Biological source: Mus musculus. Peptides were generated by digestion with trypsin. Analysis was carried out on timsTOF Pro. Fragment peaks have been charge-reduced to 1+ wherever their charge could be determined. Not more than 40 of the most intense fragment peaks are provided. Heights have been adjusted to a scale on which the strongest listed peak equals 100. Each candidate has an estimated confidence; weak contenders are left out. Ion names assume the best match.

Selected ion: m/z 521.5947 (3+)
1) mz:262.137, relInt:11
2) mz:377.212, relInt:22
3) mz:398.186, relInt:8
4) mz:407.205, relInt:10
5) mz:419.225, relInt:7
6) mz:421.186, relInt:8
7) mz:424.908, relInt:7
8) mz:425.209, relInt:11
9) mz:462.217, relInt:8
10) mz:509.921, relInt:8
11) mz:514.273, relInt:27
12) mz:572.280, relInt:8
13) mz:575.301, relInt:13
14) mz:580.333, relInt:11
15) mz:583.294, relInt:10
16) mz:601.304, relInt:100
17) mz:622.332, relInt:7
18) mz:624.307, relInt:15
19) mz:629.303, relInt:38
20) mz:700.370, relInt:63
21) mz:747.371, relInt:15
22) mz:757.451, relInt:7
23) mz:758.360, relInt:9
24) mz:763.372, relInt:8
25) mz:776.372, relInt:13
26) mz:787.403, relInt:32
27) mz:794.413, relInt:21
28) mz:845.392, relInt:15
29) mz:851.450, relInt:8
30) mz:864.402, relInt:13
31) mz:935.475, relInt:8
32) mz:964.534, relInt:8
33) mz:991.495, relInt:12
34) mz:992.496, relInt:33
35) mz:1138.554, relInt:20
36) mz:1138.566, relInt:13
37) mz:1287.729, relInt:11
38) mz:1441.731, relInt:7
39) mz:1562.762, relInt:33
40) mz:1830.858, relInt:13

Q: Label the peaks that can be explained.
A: 377.212 y3 +TTR, 514.273 y4 +H, 601.304 y5 +S, 700.370 y6 +V, 787.403 y7 +S, 991.495 y9 +GF, 1138.566 y10 +F, 425.209 b4, 572.280 b5 +F, 629.303 b6 +G, 776.372 b7 +F, 583.294 y5-H2O, 407.205 b4-H2O, 758.360 b7-H2O, 845.392 b8-H2O, 1562.762 parent

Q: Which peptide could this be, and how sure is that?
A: HSSIFGFSVSHTTR
Probability: 0.99

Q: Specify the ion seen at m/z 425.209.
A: It is b4 at m/z 425.209: the first 4 residues (HSSI), charge 1+.

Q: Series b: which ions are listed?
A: b4, b5, b6 and b7.

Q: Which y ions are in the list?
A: y3, y4, y5, y6, y7, y9 and y10.

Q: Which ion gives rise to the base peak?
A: The peak at m/z 601.304 belongs to y5, i.e. the last 5 residues (SHTTR), charge 1+.